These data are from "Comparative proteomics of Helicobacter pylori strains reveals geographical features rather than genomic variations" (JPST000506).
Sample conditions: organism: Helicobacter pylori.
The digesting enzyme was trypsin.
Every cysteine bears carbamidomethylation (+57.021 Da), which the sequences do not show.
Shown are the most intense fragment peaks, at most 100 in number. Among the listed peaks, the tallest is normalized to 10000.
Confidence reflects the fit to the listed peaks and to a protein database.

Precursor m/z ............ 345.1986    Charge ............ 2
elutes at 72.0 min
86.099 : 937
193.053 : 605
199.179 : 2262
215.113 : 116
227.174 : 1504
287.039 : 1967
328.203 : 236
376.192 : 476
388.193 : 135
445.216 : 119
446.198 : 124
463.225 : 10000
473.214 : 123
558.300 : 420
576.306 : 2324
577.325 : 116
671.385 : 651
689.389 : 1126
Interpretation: ILSGSRG
ID confidence: 0.98
Molecular formula: C28H52N10O10
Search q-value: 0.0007
Measured neutral mass: 688.383 Da
Peak annotations: imm L/I at 86.10, a2 at 199.18, y2-17 at 215.11, b2 at 227.17, y4 at 376.19, int. SGSR at 388.19, y5-18 at 445.22, y5-17 at 446.20, y5 at 463.23, y6-18 at 558.30, y6 at 576.31, precursor at 689.39